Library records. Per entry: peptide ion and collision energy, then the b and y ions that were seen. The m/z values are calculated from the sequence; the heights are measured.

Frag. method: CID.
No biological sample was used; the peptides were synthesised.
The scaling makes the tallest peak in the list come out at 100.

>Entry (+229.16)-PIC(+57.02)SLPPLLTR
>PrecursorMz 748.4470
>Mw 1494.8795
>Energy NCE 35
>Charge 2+
| Ion m/z | norm. int. | annotation |
| --- | --- | --- |
| 276.167 | 2 | y2 |
| 327.223 | 1 | b1 |
| 389.251 | 3 | y3 |
| 440.307 | 22 | b2 |
| 502.335 | 1 | y4 |
| 599.388 | 8 | y5 |
| 600.338 | 21 | b3 |
| 687.370 | 42 | b4 |
| 696.440 | 93 | y6 |
| 800.454 | 100 | b5 |
| 809.524 | 16 | y7 |
| 896.556 | 28 | y8 |
| 897.507 | 17 | b6 |
| 1056.587 | 48 | y9 |
| 1107.643 | 15 | b8 |
| 1169.671 | 12 | y10 |
| 1220.727 | 9 | b9 |
| 1321.775 | 12 | b10 |

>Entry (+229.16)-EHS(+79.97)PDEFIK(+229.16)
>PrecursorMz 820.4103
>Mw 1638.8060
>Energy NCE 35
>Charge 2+
| Ion m/z | norm. int. | annotation |
| --- | --- | --- |
| 359.213 | 12 | b1 |
| 376.276 | 15 | y1 |
| 489.360 | 9 | y2 |
| 496.272 | 11 | b2 |
| 632.776 | 3 | b8(2+) |
| 636.428 | 16 | y3 |
| 641.308 | 3 | y8(2+) |
| 663.270 | 1 | b3 |
| 765.471 | 40 | y4 |
| 875.350 | 21 | b5 |
| 880.498 | 2 | y5 |
| 977.551 | 100 | y6 |
| 1004.392 | 7 | b6 |
| 1144.549 | 5 | y7 |
| 1151.461 | 3 | b7 |
| 1264.545 | 11 | b8 |
| 1281.608 | 5 | y8 |

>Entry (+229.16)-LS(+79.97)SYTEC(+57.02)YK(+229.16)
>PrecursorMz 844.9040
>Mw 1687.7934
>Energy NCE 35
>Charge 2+
| Ion m/z | norm. int. | annotation |
| --- | --- | --- |
| 343.254 | 25 | b1 |
| 376.276 | 100 | y1 |
| 414.710 | 5 | y4(2+) |
| 510.253 | 11 | b2 |
| 539.339 | 16 | y2 |
| 590.281 | 3 | y7(2+) |
| 597.285 | 5 | b3 |
| 673.781 | 72 | y8(2+) |
| 699.370 | 56 | y3 |
| 760.348 | 23 | b4 |
| 828.412 | 62 | y4 |
| 929.460 | 46 | y5 |
| 990.438 | 11 | b6 |
| 1092.523 | 30 | y6 |
| 1150.469 | 4 | b7 |
| 1179.555 | 74 | y7 |
| 1313.532 | 11 | b8 |
| 1346.554 | 7 | y8 |

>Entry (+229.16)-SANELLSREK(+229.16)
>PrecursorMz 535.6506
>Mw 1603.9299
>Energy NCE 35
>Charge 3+
| Ion m/z | norm. int. | annotation |
| --- | --- | --- |
| 317.202 | 6 | b1 |
| 331.213 | 5 | y3(2+) |
| 374.729 | 8 | y4(2+) |
| 376.276 | 31 | y1 |
| 388.239 | 5 | b2 |
| 431.271 | 5 | y5(2+) |
| 487.813 | 100 | y6(2+) |
| 502.282 | 16 | b3 |
| 505.318 | 38 | y2 |
| 550.817 | 17 | b8(2+) |
| 552.335 | 4 | y7(2+) |
| 609.356 | 8 | y8(2+) |
| 615.338 | 18 | b9(2+) |
| 631.325 | 87 | b4 |
| 644.875 | 23 | y9(2+) |
| 744.409 | 39 | b5 |
| 748.451 | 3 | y4 |
| 857.493 | 13 | b6 |
| 861.536 | 1 | y5 |
| 944.525 | 3 | b7 |

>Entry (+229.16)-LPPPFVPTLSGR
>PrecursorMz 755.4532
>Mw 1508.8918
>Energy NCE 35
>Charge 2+
| Ion m/z | norm. int. | annotation |
| --- | --- | --- |
| 315.682 | 12 | y6(2+) |
| 343.254 | 40 | b1 |
| 440.307 | 2 | b2 |
| 487.277 | 4 | y9(2+) |
| 535.803 | 24 | y10(2+) |
| 537.360 | 1 | b3 |
| 584.330 | 52 | y11(2+) |
| 630.357 | 10 | y6 |
| 729.425 | 3 | y7 |
| 876.494 | 1 | y8 |
| 880.549 | 3 | b6 |
| 973.547 | 10 | y9 |
| 1070.599 | 7 | y10 |
| 1167.652 | 100 | y11 |

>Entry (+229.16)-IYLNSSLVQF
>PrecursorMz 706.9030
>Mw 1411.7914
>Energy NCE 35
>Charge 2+
| Ion m/z | norm. int. | annotation |
| --- | --- | --- |
| 294.145 | 31 | y2 |
| 343.254 | 4 | b1 |
| 393.213 | 15 | y3 |
| 506.318 | 5 | b2 |
| 593.329 | 5 | y5 |
| 619.402 | 5 | b3 |
| 680.361 | 4 | y6 |
| 733.445 | 5 | b4 |
| 794.404 | 2 | y7 |
| 820.477 | 5 | b5 |
| 907.488 | 13 | y8 |
| 1020.593 | 58 | b7 |
| 1070.552 | 2 | y9 |
| 1119.661 | 100 | b8 |

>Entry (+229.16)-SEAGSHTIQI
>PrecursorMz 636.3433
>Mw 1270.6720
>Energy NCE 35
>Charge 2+
| Ion m/z | norm. int. | annotation |
| --- | --- | --- |
| 260.160 | 8 | y2 |
| 373.245 | 2 | y3 |
| 399.701 | 5 | b6(2+) |
| 446.245 | 3 | b2 |
| 450.225 | 41 | b7(2+) |
| 474.292 | 1 | y4 |
| 506.767 | 29 | b8(2+) |
| 517.282 | 3 | b3 |
| 570.796 | 100 | b9(2+) |
| 574.303 | 2 | b4 |
| 611.351 | 3 | y5 |
| 661.335 | 5 | b5 |
| 798.394 | 10 | b6 |
| 826.442 | 2 | y8 |
| 899.442 | 12 | b7 |
| 1012.526 | 31 | b8 |

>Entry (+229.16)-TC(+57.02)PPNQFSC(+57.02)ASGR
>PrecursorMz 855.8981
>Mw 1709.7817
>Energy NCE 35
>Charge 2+
| Ion m/z | norm. int. | annotation |
| --- | --- | --- |
| 319.172 | 2 | y3 |
| 331.218 | 14 | b1 |
| 390.210 | 2 | y4 |
| 491.249 | 39 | b2 |
| 550.240 | 4 | y5 |
| 562.251 | 3 | y10(2+) |
| 588.301 | 2 | b3 |
| 610.777 | 19 | y11(2+) |
| 637.272 | 10 | y6 |
| 685.354 | 2 | b4 |
| 690.793 | 4 | y12(2+) |
| 784.341 | 16 | y7 |
| 799.397 | 9 | b5 |
| 912.399 | 7 | y8 |
| 927.456 | 13 | b6 |
| 1026.442 | 4 | y9 |
| 1074.524 | 12 | b7 |
| 1123.495 | 20 | y10 |
| 1161.556 | 8 | b8 |
| 1220.548 | 100 | y11 |
| 1321.587 | 4 | b9 |
| 1380.578 | 24 | y12 |
| 1392.624 | 2 | b10 |
| 1479.656 | 1 | b11 |
| 1536.677 | 7 | b12 |

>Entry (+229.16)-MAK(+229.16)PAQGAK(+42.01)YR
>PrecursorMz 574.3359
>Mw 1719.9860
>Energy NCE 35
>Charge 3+
| Ion m/z | norm. int. | annotation |
| --- | --- | --- |
| 175.119 | 6 | y1 |
| 338.182 | 4 | y2 |
| 361.211 | 17 | b1 |
| 382.706 | 4 | y6(2+) |
| 395.257 | 90 | b3(2+) |
| 432.248 | 18 | b2 |
| 443.783 | 5 | b4(2+) |
| 466.751 | 5 | y8(2+) |
| 479.301 | 28 | b5(2+) |
| 508.288 | 4 | y3 |
| 543.331 | 55 | b6(2+) |
| 579.325 | 3 | y4 |
| 607.360 | 39 | b8(2+) |
| 636.346 | 29 | y5 |
| 645.380 | 25 | y9(2+) |
| 680.899 | 65 | y10(2+) |
| 692.413 | 100 | b9(2+) |
| 764.405 | 16 | y6 |
| 773.944 | 37 | b10(2+) |
| 789.506 | 11 | b3 |
| 835.442 | 6 | y7 |
| 932.495 | 71 | y8 |
| 957.596 | 2 | b5 |
| 1213.713 | 2 | b8 |

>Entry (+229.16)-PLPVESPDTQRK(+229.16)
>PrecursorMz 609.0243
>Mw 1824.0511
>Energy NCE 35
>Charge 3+
| Ion m/z | norm. int. | annotation |
| --- | --- | --- |
| 327.223 | 1 | b1 |
| 330.721 | 3 | y3(2+) |
| 376.276 | 13 | y1 |
| 381.245 | 67 | y4(2+) |
| 438.759 | 2 | y5(2+) |
| 440.307 | 31 | b2 |
| 487.285 | 6 | y6(2+) |
| 530.801 | 69 | y7(2+) |
| 537.360 | 1 | b3 |
| 595.322 | 6 | y8(2+) |
| 636.428 | 9 | b4 |
| 644.857 | 3 | y9(2+) |
| 693.383 | 100 | y10(2+) |
| 725.399 | 6 | b11(2+) |
| 749.925 | 8 | y11(2+) |
| 761.483 | 5 | y4 |
| 765.471 | 42 | b5 |
| 852.503 | 11 | b6 |
| 973.563 | 3 | y6 |
| 1060.595 | 4 | y7 |
| 1064.583 | 25 | b8 |
| 1189.637 | 2 | y8 |
| 1385.759 | 2 | y10 |